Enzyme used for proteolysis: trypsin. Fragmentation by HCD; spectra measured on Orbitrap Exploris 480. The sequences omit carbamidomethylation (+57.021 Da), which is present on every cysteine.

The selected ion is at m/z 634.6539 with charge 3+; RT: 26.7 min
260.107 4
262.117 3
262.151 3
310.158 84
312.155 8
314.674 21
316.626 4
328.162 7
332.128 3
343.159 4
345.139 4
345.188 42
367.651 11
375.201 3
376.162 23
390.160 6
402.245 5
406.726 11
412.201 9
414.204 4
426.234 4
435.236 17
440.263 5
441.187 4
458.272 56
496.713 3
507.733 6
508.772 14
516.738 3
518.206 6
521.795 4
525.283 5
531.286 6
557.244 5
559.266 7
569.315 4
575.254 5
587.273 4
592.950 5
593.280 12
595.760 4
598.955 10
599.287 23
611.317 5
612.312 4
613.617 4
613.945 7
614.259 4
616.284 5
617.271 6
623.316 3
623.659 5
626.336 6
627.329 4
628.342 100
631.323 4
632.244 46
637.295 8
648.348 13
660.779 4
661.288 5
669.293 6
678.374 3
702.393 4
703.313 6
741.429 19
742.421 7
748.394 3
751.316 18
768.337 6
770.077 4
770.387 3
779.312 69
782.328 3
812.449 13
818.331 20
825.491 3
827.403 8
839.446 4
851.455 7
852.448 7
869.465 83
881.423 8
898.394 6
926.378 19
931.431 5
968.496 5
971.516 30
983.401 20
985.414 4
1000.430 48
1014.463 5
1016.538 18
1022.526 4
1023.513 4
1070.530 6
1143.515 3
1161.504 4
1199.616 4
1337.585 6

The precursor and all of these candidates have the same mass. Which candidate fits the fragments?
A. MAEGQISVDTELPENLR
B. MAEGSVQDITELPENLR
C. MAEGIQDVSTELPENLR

Chosen: B (MAEGSVQDITELPENLR). Number of matched b and y ions: 9 for A, 13 for B and 9 for C.

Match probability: 90%
Identified fragments:
m/z 402.25: y3
m/z 531.29: y4
m/z 628.34: y5
m/z 314.67: y5(2+)
m/z 741.43: y6
m/z 971.52: y8
m/z 1199.62: y10
m/z 332.13: b3
m/z 575.25: b6
m/z 703.31: b7
m/z 818.33: b8
m/z 931.43: b9
m/z 1161.50: b11
m/z 611.32: y5-NH3
m/z 852.45: y7-H2O
m/z 748.39: y13-H2O(2+)
m/z 557.24: b6-H2O
m/z 1014.46: b10-H2O
m/z 1143.52: b11-H2O
m/z 343.16: VQD internal
m/z 345.14: AEGS internal